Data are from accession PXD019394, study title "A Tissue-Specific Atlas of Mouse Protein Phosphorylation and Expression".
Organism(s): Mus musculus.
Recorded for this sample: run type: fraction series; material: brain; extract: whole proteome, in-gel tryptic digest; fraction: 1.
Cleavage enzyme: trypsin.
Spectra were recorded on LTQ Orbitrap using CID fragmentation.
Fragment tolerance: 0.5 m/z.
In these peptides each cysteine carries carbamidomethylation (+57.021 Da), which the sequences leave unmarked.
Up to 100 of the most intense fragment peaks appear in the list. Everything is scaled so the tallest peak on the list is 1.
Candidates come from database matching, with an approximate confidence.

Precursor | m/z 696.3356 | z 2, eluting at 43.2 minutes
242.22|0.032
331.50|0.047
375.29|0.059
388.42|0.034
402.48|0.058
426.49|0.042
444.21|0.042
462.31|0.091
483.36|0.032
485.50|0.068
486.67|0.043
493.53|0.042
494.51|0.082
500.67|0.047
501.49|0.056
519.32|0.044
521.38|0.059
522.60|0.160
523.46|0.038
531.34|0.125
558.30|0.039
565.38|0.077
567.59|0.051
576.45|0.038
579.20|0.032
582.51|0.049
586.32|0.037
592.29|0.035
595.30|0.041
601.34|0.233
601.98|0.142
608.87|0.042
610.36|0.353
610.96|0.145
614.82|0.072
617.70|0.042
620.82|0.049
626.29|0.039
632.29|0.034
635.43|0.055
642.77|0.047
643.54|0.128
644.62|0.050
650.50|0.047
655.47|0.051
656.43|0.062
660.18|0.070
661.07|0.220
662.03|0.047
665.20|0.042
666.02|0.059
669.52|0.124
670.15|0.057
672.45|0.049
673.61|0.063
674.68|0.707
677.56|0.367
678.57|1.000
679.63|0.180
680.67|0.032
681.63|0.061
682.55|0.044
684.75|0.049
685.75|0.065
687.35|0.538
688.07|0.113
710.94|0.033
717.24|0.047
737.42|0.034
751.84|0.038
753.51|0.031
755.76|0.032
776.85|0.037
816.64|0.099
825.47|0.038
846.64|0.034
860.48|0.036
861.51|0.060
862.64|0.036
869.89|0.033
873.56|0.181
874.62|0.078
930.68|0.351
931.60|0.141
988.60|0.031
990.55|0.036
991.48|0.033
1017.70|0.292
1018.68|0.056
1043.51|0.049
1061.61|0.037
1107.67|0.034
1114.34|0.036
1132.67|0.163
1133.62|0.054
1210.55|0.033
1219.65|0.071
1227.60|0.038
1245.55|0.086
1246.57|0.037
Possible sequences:
1. ATSDSGGDGLEAALK 99%
Molecular formula: C56H94N16O25
Monoisotopic mass: 1390.6576 Da
Intensity explained: 36%
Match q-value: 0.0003
Organism: Mus musculus
Order not fixed by the main ion series: S3-D4, D8-L10, A13-L14
Identified fragments:
- y(3), 331.50
- b(4), 375.29
- y(4), 402.48
- b(5)-H2O, 444.21
- b(5), 462.31
- b(6), 519.32
- y(5), 531.34
- b(7)-H2O, 558.30
- b(7), 576.45
- y(13)²⁺, 610.36
- y(14)²⁺, 661.07
- precursor-H2O²⁺, 687.35
- y(8), 816.64
- b(10), 861.51
- b(10) isotope, 862.64
- y(9), 873.56
- y(9) isotope, 874.62
- y(10), 930.68
- y(10) isotope, 931.60
- b(11), 990.55
- y(11), 1017.70
- y(11) isotope, 1018.68
- b(12)-H2O, 1043.51
- b(12), 1061.61
- y(12) or b(13), 1132.67
- y(13), 1219.65
- b(14)-H2O, 1227.60
- b(14), 1245.55
- b(14) isotope, 1246.57